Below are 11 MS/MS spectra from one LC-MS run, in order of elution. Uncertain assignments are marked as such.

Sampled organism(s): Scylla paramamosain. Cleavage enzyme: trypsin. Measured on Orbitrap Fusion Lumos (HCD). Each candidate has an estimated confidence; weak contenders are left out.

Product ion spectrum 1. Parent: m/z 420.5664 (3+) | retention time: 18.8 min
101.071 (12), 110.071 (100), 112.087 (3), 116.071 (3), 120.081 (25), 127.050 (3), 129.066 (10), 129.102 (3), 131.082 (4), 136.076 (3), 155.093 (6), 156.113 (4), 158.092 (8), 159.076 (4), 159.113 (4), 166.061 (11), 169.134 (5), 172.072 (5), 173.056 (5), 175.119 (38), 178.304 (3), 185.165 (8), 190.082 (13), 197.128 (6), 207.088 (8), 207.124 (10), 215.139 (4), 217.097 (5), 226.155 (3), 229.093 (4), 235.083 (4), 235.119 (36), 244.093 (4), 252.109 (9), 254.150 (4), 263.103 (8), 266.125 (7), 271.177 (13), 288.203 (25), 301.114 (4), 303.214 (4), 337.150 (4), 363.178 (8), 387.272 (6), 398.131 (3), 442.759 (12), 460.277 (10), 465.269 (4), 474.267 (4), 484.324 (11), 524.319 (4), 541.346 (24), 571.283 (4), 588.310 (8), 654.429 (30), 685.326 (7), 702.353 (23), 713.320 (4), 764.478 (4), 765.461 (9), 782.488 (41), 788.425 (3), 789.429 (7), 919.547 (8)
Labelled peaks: Imm-H (110.071); y7 (782.488); y1 (175.119); int(PH) (235.119); y6 (654.429); y2 (288.203); y5 (541.346); y5^2+ (271.177); a2 (101.071); y4 (484.324); int(PH-CO) (207.124); b2 (129.066); y8^2+ (460.277); y7-NH3 (765.461); int(PHQ) (363.178); y1-NH3 (158.092); y8 (919.547); int(HQ) (266.125); y3 (387.272); int(PV) (197.128); int(PV-CO) (169.134); int(GD) (173.056); b3 (244.093); int(GPV) (254.150); y5-NH3 (524.319); Imm-R-NH3 (112.087)
Shortlist:
- AGDPHQLGPVIR [99%]
PTMs: none; Mass error: -0.7 ppm; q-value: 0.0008; Species: Scylla paramamosain; Order not fixed by the main ion series: A1-G2

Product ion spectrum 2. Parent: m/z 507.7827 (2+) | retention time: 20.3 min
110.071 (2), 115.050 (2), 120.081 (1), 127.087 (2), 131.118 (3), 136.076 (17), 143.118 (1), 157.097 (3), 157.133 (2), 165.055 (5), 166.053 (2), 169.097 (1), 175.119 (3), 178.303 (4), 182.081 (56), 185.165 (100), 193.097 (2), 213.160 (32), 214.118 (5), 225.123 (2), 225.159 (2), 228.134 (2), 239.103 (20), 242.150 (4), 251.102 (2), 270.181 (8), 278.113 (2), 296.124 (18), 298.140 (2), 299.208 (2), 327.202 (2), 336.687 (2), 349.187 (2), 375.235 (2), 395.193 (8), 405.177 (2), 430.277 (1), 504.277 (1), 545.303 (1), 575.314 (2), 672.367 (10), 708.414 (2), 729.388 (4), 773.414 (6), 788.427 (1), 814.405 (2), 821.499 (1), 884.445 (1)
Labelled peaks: y6 (672.367); y7 (773.414); b2 (242.150); y1 (175.119); b2-NH3 (225.123); y5 (575.314); y6^2+ (336.687); y3 (375.235); y4 (504.277); y8-NH3 (884.445)
Shortlist:
- LQTPAELSR [90%]
PTMs: none; Mass error: +0.3 ppm; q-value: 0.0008; Order not fixed by the main ion series: L1-Q2, L7-S8

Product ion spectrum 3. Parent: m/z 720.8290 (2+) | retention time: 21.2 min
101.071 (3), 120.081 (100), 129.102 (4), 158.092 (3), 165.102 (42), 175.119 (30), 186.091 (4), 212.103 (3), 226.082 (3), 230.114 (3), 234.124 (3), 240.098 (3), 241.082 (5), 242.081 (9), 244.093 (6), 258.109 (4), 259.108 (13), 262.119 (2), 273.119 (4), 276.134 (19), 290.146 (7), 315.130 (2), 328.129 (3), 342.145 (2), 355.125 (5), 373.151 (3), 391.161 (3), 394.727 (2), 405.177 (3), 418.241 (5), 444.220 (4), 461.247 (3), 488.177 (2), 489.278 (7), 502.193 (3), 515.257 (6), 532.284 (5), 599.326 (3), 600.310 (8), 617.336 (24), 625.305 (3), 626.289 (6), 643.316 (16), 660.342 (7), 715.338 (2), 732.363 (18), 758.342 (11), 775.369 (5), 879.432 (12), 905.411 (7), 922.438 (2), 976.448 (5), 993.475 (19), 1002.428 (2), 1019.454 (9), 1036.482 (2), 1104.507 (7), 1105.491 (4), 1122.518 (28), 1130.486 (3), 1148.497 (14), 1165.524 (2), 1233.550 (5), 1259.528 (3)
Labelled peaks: Imm-F (120.081); y1 (175.119); b2 (276.134); y5-NH3 (643.316); y9-NH3 (1148.497); b2-NH3 (259.108); y6-NH3 (758.342); y8-NH3 (1019.454); y5 (660.342); y2 (290.146); y7-NH3 (905.411); int(EN) (244.093); y4-NH3 (515.257); y4 (532.284); y6 (775.369); y2-NH3 (273.119); int(QE) (258.109); y3-NH3 (444.220); int(ENF) (391.161); b3 (405.177); int(EN-H2O) (226.082); Imm-Q (101.071); y1-NH3 (158.092); y3 (461.247); int(ENF-H2O) (373.151); b4-NH3 (502.193); int(QE-CO) (230.114); int(QE-H2O) (240.098); int(NF-CO) (234.124); int(NF) (262.119); y7 (922.438); y9 (1165.524); int(DQA) (315.130); y8 (1036.482)
Shortlist:
- FQENFDQAK(carb)DR [70%]
- (carb)-FQENFDQAKDR [10%]
The doubt is over which residue is modified.

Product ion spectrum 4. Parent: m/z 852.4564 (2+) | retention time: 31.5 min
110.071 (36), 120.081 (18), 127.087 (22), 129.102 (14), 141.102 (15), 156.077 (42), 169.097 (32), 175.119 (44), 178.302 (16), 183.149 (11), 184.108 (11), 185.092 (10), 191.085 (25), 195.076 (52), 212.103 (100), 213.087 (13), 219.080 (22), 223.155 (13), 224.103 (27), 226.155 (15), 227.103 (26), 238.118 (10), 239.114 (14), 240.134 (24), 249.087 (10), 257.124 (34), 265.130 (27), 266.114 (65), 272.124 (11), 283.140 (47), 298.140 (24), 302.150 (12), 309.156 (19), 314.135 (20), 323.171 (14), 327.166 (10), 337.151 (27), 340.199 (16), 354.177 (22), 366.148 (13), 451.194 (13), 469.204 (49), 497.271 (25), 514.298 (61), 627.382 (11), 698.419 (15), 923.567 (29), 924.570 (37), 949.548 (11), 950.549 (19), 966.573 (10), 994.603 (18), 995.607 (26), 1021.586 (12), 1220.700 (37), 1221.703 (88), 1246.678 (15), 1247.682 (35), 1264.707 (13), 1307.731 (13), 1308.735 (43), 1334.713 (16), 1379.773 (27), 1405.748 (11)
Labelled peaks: none
Shortlist: unassigned

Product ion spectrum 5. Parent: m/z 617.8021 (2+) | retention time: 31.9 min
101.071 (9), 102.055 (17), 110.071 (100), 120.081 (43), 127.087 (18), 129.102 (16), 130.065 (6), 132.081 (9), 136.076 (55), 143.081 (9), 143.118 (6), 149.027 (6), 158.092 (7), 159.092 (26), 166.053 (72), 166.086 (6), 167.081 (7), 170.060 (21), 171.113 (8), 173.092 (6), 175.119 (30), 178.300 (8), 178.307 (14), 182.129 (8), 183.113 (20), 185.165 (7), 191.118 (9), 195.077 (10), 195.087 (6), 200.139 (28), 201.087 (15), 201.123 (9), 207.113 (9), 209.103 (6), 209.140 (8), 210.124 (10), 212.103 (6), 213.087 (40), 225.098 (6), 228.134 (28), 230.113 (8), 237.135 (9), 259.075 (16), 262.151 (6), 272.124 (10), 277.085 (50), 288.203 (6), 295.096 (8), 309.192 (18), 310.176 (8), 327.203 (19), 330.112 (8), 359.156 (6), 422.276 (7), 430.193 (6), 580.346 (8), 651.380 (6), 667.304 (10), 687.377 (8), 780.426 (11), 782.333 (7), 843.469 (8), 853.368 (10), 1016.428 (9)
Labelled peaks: y1 (166.053); y2-H2O (277.085); b2 (228.134); a2 (200.139); b3 (327.203); b3-H2O (309.192); Imm-E (102.055); b8-H2O (780.426); int(AAE) (272.124); b2-H2O (210.124); a1 (101.071); b3-NH3 (310.176); b6-H2O (580.346); y2 (295.096); int(SAA) (230.113); b4-H2O (422.276); int(SAAE) (359.156); b7-H2O (651.380); int(SAA-H2O) (212.103)
Shortlist:
- QVVISAAEAAEM(ox) [75%]

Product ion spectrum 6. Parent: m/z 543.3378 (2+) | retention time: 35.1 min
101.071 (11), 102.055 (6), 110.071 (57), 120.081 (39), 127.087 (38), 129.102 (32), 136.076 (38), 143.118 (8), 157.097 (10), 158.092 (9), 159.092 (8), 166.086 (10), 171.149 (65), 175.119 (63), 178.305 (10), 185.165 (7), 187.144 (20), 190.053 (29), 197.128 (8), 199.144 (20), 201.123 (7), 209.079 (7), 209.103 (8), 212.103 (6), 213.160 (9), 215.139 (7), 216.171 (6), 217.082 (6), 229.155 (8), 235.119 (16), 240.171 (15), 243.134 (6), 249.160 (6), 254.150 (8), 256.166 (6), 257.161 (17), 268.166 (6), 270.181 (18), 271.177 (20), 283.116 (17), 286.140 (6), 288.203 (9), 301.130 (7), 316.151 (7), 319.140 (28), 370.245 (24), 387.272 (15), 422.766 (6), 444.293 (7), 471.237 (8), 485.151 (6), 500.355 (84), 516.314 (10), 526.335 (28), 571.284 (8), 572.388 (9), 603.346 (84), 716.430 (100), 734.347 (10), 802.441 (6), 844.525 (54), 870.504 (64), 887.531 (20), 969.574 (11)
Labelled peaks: y6 (716.430); y5 (603.346); a2 (171.149); y7-NH3 (870.504); y1 (175.119); b3 (370.245); b2 (199.144); y2-NH3 (271.177); y7 (887.531); y3 (387.272); y8-NH3 (969.574); y4 (516.314); y2 (288.203); y1-NH3 (158.092); int(SEV) (316.151); Imm-E (102.055)
Shortlist:
- VVK(carb)LSEVIR [90%]
PTMs: carbamylation on K3; Mass error: +0.6 ppm; Species: Scylla paramamosain; Order not fixed by the main ion series: none

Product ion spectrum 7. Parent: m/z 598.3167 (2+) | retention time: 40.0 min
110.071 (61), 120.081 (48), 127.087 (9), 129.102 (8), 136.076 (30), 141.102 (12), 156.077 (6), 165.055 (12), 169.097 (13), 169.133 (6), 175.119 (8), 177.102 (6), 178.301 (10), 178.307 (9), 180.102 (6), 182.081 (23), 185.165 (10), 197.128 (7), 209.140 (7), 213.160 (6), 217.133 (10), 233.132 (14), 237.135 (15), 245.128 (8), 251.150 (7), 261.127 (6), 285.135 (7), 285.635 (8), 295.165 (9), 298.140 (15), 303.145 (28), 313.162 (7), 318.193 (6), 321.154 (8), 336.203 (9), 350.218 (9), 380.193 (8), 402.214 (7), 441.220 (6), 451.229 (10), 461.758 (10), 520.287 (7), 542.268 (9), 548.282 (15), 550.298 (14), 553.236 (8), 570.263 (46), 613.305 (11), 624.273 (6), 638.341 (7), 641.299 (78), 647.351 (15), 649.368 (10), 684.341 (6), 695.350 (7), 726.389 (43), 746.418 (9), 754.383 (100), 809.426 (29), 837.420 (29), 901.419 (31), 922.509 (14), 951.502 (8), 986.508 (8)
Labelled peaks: Imm-H (110.071); Imm-F (120.081); y2 (303.145); a2 (217.133); y8 (951.502); b2 (245.128); y5 (638.341); b6 (695.350); y3 (402.214); y2-H2O (285.135)
Shortlist:
- FPAELHVVHF [65%]

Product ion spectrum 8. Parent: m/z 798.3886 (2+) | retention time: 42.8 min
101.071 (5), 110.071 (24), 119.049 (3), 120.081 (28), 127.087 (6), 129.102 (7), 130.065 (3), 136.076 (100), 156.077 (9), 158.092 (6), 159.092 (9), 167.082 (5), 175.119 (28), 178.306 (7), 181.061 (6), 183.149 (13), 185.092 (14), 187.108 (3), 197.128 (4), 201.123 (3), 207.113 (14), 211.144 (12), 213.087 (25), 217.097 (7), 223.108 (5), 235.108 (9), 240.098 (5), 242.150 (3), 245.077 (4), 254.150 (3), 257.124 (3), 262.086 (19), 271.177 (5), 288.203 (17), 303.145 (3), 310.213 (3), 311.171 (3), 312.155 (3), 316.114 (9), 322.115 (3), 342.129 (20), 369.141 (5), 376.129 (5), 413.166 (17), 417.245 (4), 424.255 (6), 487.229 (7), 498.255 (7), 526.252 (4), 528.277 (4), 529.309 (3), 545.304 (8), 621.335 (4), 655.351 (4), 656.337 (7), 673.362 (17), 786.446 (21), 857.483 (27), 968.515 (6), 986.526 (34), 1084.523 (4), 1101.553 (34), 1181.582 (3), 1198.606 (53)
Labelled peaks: Imm-Y (136.076); y10 (1198.606); y9 (1101.553); y8 (986.526); y1 (175.119); Imm-F (120.081); y7 (857.483); int(PD) (213.087); y6 (786.446); int(PDE) (342.129); y5 (673.362); int(PDEA) (413.166); y2 (288.203); int(PD-CO) (185.092); a2 (207.113); int(DEA) (316.114); b2 (235.108); y4 (545.304); b2-H2O (217.097); y5-NH3 (656.337); y8-H2O (968.515); y1-NH3 (158.092); Imm-Q (101.071); y2-NH3 (271.177); y3 (417.245); int(DE) (245.077); int(PDEAL) (526.252); y5-H2O (655.351); y4-NH3 (528.277); y9-NH3 (1084.523); int(LQ) (242.150); int(QQ) (257.124); y10-NH3 (1181.582)
Shortlist:
- FSYPDEALQQELR [99%]
PTMs: none; Mass error: -0.1 ppm; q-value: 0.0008; Species: Scylla paramamosain; Order not fixed by the main ion series: F1-S2

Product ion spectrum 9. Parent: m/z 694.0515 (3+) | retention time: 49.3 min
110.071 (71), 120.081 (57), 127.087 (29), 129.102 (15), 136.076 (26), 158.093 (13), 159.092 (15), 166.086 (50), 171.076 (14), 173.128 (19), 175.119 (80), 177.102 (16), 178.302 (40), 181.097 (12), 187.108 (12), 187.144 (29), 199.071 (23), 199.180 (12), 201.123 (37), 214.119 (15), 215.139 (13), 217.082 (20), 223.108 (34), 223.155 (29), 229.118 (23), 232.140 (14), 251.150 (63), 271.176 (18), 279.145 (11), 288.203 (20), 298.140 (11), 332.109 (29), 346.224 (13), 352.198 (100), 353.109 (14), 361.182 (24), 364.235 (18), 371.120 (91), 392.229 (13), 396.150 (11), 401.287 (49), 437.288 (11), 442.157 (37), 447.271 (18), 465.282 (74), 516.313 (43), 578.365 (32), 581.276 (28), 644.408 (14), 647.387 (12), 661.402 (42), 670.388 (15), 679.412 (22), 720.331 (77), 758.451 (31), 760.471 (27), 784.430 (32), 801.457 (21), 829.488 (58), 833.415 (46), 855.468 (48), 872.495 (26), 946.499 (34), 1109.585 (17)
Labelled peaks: b3 (352.198); y1 (175.119); b4 (465.282); Imm-H (110.071); int(IH) (251.150); y3 (401.287); y7-NH3 (855.468); y4 (516.313); b6-H2O (661.402); int(TV) (201.123); y6-NH3 (784.430); b5 (578.365); a2 (187.144); int(IH-CO) (223.155); int(TDD) (332.109); b7-H2O (760.471); y7 (872.495); int(TD-H2O) (199.071); int(DI) (229.118); b6 (679.412); y6 (801.457); int(TD) (217.082); y2 (288.203); int(TV-CO) (173.128); int(IHL) (364.235); y2-NH3 (271.176); b4-H2O (447.271); b10 (1109.585); y5-NH3 (670.388); b2 (215.139); y6-H2O^2+ (392.229); y1-NH3 (158.093); a4 (437.288)
Shortlist:
- TIHLITVTDDVANK(carb)DILR [90%]
PTMs: carbamylation on K14; Mass error: +0.1 ppm; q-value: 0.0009; Species: Scylla paramamosain; Order not fixed by the main ion series: T1-I2, V7-D10, N13-K14

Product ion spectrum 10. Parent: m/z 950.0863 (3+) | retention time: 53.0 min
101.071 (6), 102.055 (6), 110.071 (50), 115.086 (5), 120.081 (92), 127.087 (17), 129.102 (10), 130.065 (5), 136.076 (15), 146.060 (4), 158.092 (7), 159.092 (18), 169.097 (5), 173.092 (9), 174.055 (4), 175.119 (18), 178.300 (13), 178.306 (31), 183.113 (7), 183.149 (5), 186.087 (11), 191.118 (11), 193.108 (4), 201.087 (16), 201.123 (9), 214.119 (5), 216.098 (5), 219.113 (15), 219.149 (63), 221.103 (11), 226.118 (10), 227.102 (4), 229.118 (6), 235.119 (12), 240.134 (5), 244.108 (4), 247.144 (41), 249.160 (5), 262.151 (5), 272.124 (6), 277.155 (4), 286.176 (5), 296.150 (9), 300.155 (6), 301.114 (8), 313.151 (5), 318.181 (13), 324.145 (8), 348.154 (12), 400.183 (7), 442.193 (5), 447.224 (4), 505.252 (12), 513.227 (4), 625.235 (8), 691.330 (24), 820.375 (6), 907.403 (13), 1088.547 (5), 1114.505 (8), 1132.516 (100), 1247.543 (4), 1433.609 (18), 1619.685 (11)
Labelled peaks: y9 (1132.516); Imm-F (120.081); a2 (219.149); Imm-H (110.071); b2 (247.144); y5 (691.330); y12 (1433.609); Imm-W (159.092); y1 (175.119); int(AE) (201.087); int(FA) (219.113); b3 (318.181); y7 (907.403); int(FAE) (348.154); y4 (505.252); int(NA) (186.087); y13 (1619.685); int(FA-CO) (191.118); int(PQ) (226.118); int(HW-CO) (296.150); int(AE-CO) (173.092); int(EV-CO) (201.123); int(NAD) (301.114); y9-H2O (1114.505); int(HW) (324.145); y1-NH3 (158.092); int(VNAD) (400.183); int(EV) (229.118); Imm-Q (101.071); y6 (820.375); int(AEV) (300.155); Imm-E (102.055); y2 (262.151); int(QS) (216.098); int(PQSE) (442.193); int(PQS) (313.151); int(VN) (214.119); y10 (1247.543); int(WG) (244.108); b4 (447.224)
Shortlist:
- VFAEVNADVM(ox)HWGEDPQSEWGWSR [98%]
PTMs: oxidation on M10; Mass error: +0.8 ppm; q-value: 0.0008; Species: Scylla paramamosain; Order not fixed by the main ion series: V1-F2, V5-H11, G13-E14, P16-Q17, G21-W22

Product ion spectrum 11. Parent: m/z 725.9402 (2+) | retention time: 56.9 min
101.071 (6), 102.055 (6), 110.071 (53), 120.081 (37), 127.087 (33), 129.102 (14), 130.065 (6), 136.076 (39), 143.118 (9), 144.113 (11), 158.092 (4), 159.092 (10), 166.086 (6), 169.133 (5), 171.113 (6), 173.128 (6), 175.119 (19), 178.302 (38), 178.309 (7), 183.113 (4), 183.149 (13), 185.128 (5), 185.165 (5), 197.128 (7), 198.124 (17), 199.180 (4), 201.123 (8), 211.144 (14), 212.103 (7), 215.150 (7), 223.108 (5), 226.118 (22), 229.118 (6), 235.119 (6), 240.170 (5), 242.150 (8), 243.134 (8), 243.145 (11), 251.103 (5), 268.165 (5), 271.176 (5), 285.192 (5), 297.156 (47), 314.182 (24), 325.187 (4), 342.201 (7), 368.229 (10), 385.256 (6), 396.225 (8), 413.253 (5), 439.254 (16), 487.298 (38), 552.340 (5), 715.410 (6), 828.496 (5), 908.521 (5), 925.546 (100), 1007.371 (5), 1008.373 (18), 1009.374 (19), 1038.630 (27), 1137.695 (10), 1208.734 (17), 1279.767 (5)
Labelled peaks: y8 (925.546); b3-NH3 (297.156); y4 (487.298); y9 (1038.630); b3 (314.182); b2-NH3 (226.118); y1 (175.119); y11 (1208.734); int(PLLD) (439.254); int(IP) (211.144); int(IP-CO) (183.149); b2 (243.145); a1 (144.113); y10 (1137.695); int(AV-CO) (143.118); int(AAV) (242.150); b4-NH3 (396.225); int(LD-CO) (201.123); int(LLD) (342.201); a2 (215.150); int(AV) (171.113); a4 (385.256); Imm-Q (101.071); int(LD) (229.118); y6 (715.410); y8-NH3 (908.521); y7 (828.496); int(PLLDL) (552.340); y12 (1279.767); b4 (413.253); int(LA) (185.128); y1-NH3 (158.092)
Shortlist:
- K(carb)AAVIPLLDLAQR [80%]
- (carb)-KAAVIPLLDLAQR [5%]
The doubt is over which residue is modified.
Species: Scylla paramamosain